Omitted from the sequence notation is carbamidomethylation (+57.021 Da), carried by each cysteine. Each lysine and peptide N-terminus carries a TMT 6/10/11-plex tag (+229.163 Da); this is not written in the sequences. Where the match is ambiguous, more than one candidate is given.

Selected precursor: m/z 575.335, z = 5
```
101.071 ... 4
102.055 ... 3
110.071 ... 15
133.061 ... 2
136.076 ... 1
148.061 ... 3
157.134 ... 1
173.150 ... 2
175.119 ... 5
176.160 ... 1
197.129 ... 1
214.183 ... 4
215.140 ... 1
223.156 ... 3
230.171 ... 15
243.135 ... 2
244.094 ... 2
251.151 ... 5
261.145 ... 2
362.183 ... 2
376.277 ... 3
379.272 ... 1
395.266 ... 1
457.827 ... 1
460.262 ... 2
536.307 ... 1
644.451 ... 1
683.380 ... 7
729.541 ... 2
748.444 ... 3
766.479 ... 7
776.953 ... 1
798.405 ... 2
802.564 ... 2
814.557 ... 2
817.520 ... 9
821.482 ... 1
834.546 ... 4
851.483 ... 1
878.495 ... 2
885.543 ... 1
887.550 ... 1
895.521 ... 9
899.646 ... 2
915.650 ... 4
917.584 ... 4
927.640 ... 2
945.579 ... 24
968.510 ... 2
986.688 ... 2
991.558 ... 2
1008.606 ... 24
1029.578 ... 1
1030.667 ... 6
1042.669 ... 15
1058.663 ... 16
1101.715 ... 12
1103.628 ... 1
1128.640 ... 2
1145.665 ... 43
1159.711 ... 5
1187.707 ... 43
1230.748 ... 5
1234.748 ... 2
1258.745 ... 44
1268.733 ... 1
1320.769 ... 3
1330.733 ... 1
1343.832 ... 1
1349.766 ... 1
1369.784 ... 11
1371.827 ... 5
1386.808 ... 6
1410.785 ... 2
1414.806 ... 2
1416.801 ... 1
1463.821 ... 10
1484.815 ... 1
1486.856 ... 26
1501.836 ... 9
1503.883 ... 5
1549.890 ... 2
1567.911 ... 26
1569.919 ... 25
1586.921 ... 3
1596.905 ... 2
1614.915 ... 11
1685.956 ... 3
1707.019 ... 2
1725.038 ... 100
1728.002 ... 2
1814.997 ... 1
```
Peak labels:
- y(1) +R, 175.119
- y(4) +YAK, 766.479
- y(5) +E, 895.521
- y(6) +L, 1008.606
- y(7) +H, 1145.665
- y(9) +QL, 1386.808
- y(10) +D, 1501.836
- y(12) +AI, 1685.956
- y(13) +E, 1814.997
- b(2) +TE, 460.262
- b(3) +K, 817.520
- b(4) +Q, 945.579
- b(5) +L, 1058.663
- b(6) +E, 1187.707
- b(7) +A, 1258.745
- b(8) +I, 1371.827
- b(9) +D, 1486.856
- b(10) +Q, 1614.915
- b(11) +L, 1728.002
- b(17) 2+, 1349.766
- y(5)-NH3, 878.495
- y(7)-NH3, 1128.640
- y(9)-NH3, 1369.784
- y(10)-NH3, 1484.815
- b(10)-H2O, 1596.905
- a(4), 917.584
- a(5), 1030.667
- a(6), 1159.711
- a(7), 1230.748
- a(8), 1343.832
- a(10), 1586.921
- internal-LE-CO, 215.140
- internal-LH-CO, 223.156
- internal-LE, 243.135
- internal-DQ, 244.094
- internal-LH, 251.151
- imm. Q, 101.071
- imm. E, 102.055
- imm. H, 110.071
- imm. Y, 136.076
- intact tag, 230.171
Proposed peptide: TEKQLEAIDQLHLEYAKR (confident, 99%)
Modifications: only the fixed ones; Elemental formula: C120[13C]12H217N30[15N]3O37; Calculated monoisotopic mass: 2871.6427 Da; Cleavages seen: 14 of 17; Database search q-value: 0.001

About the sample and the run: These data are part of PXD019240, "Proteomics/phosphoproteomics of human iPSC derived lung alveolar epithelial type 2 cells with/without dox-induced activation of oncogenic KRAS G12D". The material is from Homo sapiens. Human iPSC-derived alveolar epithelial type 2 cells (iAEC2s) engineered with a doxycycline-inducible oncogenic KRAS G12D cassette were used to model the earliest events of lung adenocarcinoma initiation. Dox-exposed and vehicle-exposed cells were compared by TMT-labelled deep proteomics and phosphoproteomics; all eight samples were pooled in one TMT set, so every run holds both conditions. Sample conditions: strain: iPSC line with NKX2-1 GFP and SFTPC tdTomato reporters; material: iPSC-derived alveolar epithelial type 2 cells; genotype: doxycycline-inducible KRAS G12D in AAVS1; extract: whole proteome; tmt mix: doxycycline vs vehicle. The digesting enzyme was trypsin. MS instrument: Q Exactive HF-X. The peak lists were processed by MaxQuant, which moves fragments of known charge to their 1+ m/z.